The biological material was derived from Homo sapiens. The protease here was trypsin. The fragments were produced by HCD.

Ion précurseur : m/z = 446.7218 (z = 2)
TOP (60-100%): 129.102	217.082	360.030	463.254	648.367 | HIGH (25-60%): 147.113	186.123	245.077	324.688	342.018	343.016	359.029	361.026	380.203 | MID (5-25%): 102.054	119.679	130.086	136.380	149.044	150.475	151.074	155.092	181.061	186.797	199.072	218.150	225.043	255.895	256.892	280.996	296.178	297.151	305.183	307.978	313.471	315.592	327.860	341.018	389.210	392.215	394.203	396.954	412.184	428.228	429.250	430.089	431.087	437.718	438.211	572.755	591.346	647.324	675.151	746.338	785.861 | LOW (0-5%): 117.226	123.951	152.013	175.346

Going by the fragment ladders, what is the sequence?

With a charge of 2+, the precursor at m/z 446.7218 amounts to 891.429 Da as a neutral molecule.

y series from the C-terminal end, starting value H2O + H+ (19.018):
y1 147.113: +128.095 = K
y2 218.150: +71.037 = A
y3 305.183: +87.033 = S
y4 392.215: +87.032 = S
y5 463.254: +71.039 = A
y6 591.346: +128.092 = K
y7 648.367: +57.021 = G
Remainder from the last y ion to MH+: 244.07 = possibly D + E, or M(+15.99) + P (order not shown)

From a start of one proton (1.007), the b ions read from the N-terminal end:
b2 245.077: +244.070 = possibly D + E, or M(+15.99) + P (order not shown)
b 746.338: +501.261 = a stretch that the mass alone does not identify
From the last b ion up to MH+ less water: 128.09 = K

Putting the steps together: {244.070}GKASSAK. This is not a full sequence.

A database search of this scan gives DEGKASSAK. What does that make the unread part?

DE accounts for the 244.070 gap (calc. 244.070).
Whole peptide: calculated 891.430 Da, measured 891.429.

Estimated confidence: confident, 99%
Marked peaks: 102.054 immonium E, 129.102 y1-H2O, 130.086 y1-NH3, 147.113 y1, 186.123 int. GK, 217.082 a2, 218.150 y2, 245.077 b2, 296.178 y6++, 305.183 y3, 324.688 y7++, 380.203 y8-H2O++, 389.210 y8++, 392.215 y4, 412.184 b4-H2O, 437.718 parent-H2O++, 438.211 parent-NH3++, 463.254 y5, 591.346 y6, 648.367 y7, 746.338 b8